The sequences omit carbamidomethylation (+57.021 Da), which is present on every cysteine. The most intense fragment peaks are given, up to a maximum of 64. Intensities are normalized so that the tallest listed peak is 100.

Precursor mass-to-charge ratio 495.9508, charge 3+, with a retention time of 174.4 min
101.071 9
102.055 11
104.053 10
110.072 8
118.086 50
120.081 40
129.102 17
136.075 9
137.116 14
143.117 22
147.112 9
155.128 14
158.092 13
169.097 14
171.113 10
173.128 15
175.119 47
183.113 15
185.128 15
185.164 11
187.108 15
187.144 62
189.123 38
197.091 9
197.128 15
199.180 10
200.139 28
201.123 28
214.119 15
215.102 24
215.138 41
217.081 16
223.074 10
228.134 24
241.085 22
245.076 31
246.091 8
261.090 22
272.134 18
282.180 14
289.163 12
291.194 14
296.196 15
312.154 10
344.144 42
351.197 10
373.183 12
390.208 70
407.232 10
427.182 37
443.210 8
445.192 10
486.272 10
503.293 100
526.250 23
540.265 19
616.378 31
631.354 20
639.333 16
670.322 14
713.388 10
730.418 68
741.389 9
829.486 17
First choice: VDEVTIVNILTNR [90%]
Mass error: +7.2 ppm
Explained intensity: 40%
Source protein: Annexin A2 (ANXA2, P07355)
Position in protein: 51-63
Residues the ladder does not order: V1-D2, T5-I6
Fragment assignments:
101.071 9 unknown
102.055 11 imm E
104.053 10 unknown
110.072 8 unknown
118.086 50 unknown
120.081 40 unknown
129.102 17 unknown
136.075 9 unknown
137.116 14 unknown
143.117 22 unknown
147.112 9 unknown
155.128 14 unknown
158.092 13 y1-NH3
169.097 14 unknown
171.113 10 unknown
173.128 15 unknown
175.119 47 y1
183.113 15 unknown
185.128 15 unknown
185.164 11 unknown
187.108 15 a2
187.144 62 unknown
189.123 38 unknown
197.091 9 b2-H2O
197.128 15 unknown
199.180 10 unknown
200.139 28 unknown
201.123 28 unknown
214.119 15 unknown
215.102 24 b2
215.138 41 unknown
217.081 16 unknown
223.074 10 unknown
228.134 24 unknown
241.085 22 unknown
245.076 31 unknown
246.091 8 unknown
261.090 22 unknown
272.134 18 y2-NH3
282.180 14 unknown
289.163 12 y2
291.194 14 unknown
296.196 15 unknown
312.154 10 unknown
344.144 42 b3
351.197 10 unknown
373.183 12 y3-NH3
390.208 70 y3
407.232 10 unknown
427.182 37 unknown
443.210 8 b4
445.192 10 int DEVT
486.272 10 unknown
503.293 100 y4
526.250 23 b5-H2O
540.265 19 unknown
616.378 31 y5
631.354 20 unknown
639.333 16 b6-H2O
670.322 14 unknown
713.388 10 y6-NH3
730.418 68 y6
741.389 9 unknown
829.486 17 y7

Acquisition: The sample material stems from Homo sapiens. Conditions of this sample: material: breast tumour tissue (FFPE) spiked with super-SILAC mix. Peptide fragmentation: HCD.